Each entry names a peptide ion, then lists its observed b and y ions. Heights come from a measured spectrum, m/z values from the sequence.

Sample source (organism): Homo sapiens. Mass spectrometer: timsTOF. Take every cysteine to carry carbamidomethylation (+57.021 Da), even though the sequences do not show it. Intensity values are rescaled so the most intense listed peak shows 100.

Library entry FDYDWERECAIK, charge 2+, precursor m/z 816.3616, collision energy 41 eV
260.197	100	y2+
263.103	67	b2+
727.272	54	b5+
776.408	68	y6+
905.451	47	y7+
1012.416	27	b7+
1372.526	23	b10+

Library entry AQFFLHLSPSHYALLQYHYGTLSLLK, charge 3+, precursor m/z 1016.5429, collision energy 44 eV
347.171	68	b3+
516.298	51	y9++
573.397	23	y5+
607.324	42	b5+
714.857	63	b12++
731.466	36	y7+
806.917	39	b14++
810.461	37	y14++
857.467	35	b7+
863.459	50	b15++
894.529	18	y8+
927.489	63	b16++
1009.020	100	b17++
1031.588	42	y9+
1096.081	68	y19++
1128.584	61	b10+
1194.652	23	y10+

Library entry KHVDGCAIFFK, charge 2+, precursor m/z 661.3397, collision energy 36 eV
365.230	64	b3+
441.250	56	y3+
625.371	65	y5+
697.309	35	b6+
842.423	11	y7+
881.430	41	b8+
957.450	67	y8+
1028.498	58	b9+
1056.518	25	y9+
1175.567	100	b10+
1193.577	38	y10+

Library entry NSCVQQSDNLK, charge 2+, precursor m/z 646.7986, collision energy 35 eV
362.113	39	b3+
374.240	16	y3+
576.299	39	y5+
704.357	32	y6+
832.416	100	y7+
931.484	28	y8+
1091.515	37	y9+
1178.547	16	y10+

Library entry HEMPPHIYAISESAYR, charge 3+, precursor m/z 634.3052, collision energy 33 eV
365.160	100	b6++
398.149	39	b3+
409.219	64	y3+
421.703	66	b7++
495.202	42	b4+
503.234	76	b8++
538.753	46	b9++
592.255	84	b5+
595.295	26	b10++
625.294	34	y5+
638.811	46	b11++
655.330	74	y11++
712.326	49	y6+
729.314	30	b6+
746.848	55	b13++
752.383	75	y13++
817.903	46	y14++
825.410	58	y7+
842.398	51	b7+
882.425	44	y15++
896.447	54	y8+
1059.510	23	y9+
1172.595	5	y10+
1406.706	15	y12+

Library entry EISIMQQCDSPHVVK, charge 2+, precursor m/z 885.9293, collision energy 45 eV
243.134	50	b2+
443.250	49	b4+
482.309	100	y4+
579.361	66	y5+
666.393	65	y6+
781.420	32	y7+
941.451	67	y8+
1069.510	63	y9+
1197.568	43	y10+
1328.609	48	y11+
1525.677	9	b13+

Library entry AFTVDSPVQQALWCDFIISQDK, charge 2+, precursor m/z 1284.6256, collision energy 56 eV
390.198	55	y3+
419.229	47	b4+
477.230	57	y4+
590.314	78	y5+
621.288	69	b6+
703.398	60	y6+
718.341	75	b7+
817.409	100	b8+
850.467	53	y7+
945.468	76	b9+
965.494	37	y8+
1125.525	42	y9+
1144.563	76	b11+
1311.604	52	y10+
1495.725	54	y12+